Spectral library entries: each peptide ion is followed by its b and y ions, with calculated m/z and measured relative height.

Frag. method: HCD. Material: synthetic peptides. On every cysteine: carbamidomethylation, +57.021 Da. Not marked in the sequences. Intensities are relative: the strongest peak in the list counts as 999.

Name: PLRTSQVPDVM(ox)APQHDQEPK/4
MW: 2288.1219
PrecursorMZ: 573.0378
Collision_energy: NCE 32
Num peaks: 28
147.113 76 y1
244.166 409 y2
278.166 13 b5 2+
342.195 605 b6 2+
367.245 17 b3
373.208 18 y3
377.180 25 y6 2+
391.730 104 b7 2+
468.293 25 b4
489.736 81 y8 2+
497.769 24 b9 2+
501.267 102 y4
503.233 481 y13 3+
525.254 64 y9 2+
536.256 31 y14 3+
555.325 69 b5
598.772 78 y10 2+
616.294 110 y5
648.306 208 y11 2+
683.383 999 b6
705.820 321 y12 2+
731.364 39 y19 3+
753.353 96 y6
754.346 953 y13 2+
782.452 330 b7
978.464 270 y8
1049.501 102 y9
1196.536 32 y10

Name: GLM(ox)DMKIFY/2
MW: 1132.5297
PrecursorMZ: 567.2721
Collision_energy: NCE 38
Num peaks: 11
171.113 445 b2
182.081 999 y1
318.148 73 b3
329.150 492 y2
433.175 113 b4
564.216 182 b5
570.329 120 y4
692.311 98 b6
701.369 63 y5
805.395 295 b7
963.431 76 y7

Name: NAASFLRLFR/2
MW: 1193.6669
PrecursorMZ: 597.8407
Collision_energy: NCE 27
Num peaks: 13
175.119 999 y1
186.087 622 b2
257.124 360 b3
322.187 88 y2
344.156 196 b4
426.266 81 y6 2+
435.271 269 y3
505.301 125 y8 2+
540.819 211 y9 2+
760.410 209 b7
873.494 88 b8
938.557 121 y7
1020.562 985 b9

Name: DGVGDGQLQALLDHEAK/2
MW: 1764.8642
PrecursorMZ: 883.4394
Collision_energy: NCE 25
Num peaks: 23
147.113 130 y1
218.150 145 y2
272.124 235 b3
444.173 225 b5
484.251 482 y4
599.278 399 y5
661.857 453 y12 2+
719.370 193 y13 2+
742.337 379 b8
747.881 981 y14 2+
797.415 229 y15 2+
825.446 608 y7
825.926 999 y16 2+
870.395 128 b9
896.484 751 y8
941.432 192 b10
1024.542 420 y9
1054.516 208 b11
1137.626 476 y10
1167.600 459 b12
1282.627 129 b13
1322.706 350 y12
1494.755 233 y14

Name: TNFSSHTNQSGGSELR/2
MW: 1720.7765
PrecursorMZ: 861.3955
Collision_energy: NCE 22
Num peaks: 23
175.119 349 y1
216.098 247 b2
288.203 518 y2
363.166 267 b3
593.284 425 y11 2+
618.321 446 y6
636.800 350 y12 2+
674.289 517 b6
680.316 522 y13 2+
705.353 535 y7
753.850 999 y14 2+
775.337 518 b7
810.872 160 y15 2+
833.411 290 y8
889.380 311 b8
947.454 704 y9
1017.438 294 b9
1048.502 813 y10
1185.561 538 y11
1272.593 346 y12
1359.625 323 y13
1434.588 230 b14
1547.672 126 b15